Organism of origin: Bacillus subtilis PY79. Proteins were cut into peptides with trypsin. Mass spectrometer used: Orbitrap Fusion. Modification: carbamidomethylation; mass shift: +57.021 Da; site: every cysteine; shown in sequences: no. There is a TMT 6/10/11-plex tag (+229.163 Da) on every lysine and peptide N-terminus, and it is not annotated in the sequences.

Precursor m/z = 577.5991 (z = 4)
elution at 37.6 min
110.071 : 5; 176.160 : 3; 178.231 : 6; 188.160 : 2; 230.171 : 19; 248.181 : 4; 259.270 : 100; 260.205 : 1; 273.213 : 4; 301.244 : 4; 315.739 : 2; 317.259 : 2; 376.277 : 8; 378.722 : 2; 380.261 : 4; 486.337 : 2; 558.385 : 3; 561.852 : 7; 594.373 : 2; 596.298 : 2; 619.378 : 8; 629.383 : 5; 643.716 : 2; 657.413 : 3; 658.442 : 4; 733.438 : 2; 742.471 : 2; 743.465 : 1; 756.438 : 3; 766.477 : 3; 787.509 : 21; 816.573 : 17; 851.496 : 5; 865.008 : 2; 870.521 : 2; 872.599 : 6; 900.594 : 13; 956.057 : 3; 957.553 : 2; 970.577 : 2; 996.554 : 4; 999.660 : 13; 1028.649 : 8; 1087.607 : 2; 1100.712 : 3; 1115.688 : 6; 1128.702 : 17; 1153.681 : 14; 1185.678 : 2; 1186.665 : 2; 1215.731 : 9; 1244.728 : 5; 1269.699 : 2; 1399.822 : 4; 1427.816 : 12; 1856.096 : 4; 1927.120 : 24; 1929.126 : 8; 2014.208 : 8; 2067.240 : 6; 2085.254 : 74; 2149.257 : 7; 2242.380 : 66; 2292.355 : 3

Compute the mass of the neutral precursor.
Taking the proton mass 1.00728 off the m/z and then multiplying by 4 gives 2306.367 Da.

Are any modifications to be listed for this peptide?
Yes, oxidation on M10.

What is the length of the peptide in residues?
It has 12 residues.

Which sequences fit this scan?
#1 AKEIVESPDM(+15.99)KK, 99%

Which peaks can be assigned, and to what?
- 230.171: intact tag
- 273.213: a1
- 376.277: y1
- 787.509: b3
- 816.573: y3-CH4SO
- 872.599: a4
- 900.594: b4
- 957.553: b11-H2O^2
- 999.660: b5
- 1028.649: y5-CH4SO
- 1100.712: a6
- 1115.688: y6-CH4SO
- 1128.702: b6
- 1215.731: b7
- 1244.728: y7-CH4SO
- 1399.822: a9
- 1427.816: b9